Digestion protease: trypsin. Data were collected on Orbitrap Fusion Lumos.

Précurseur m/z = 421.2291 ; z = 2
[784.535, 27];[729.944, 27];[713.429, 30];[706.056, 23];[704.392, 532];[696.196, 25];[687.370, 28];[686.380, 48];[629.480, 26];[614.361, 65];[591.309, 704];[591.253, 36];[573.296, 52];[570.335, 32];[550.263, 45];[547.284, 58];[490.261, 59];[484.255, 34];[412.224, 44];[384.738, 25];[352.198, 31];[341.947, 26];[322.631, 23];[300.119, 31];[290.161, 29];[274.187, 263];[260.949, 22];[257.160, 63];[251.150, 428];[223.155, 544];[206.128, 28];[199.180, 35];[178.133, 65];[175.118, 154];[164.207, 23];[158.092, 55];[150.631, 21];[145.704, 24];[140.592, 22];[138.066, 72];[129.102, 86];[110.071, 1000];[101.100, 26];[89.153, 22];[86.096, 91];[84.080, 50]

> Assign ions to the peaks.
175.12: y1 +R; 274.19: y2 +V; 490.26: y4 +SE; 591.31: y5 +T; 704.39: y6 +L; 251.15: b2 +HL; 352.20: b3 +T; 158.09: y1-17; 257.16: y2-17; 573.30: y5-18; 686.38: y6-18; 687.37: y6-17; 550.26: b5-18; 223.16: a2; 412.22: prec-18^2+; 86.10: Imm-L/I; 110.07: Imm-H

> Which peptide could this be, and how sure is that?
HLTSEVR
Conf.: 99%
Other candidates: -

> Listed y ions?
y1, y2, y4, y5 and y6.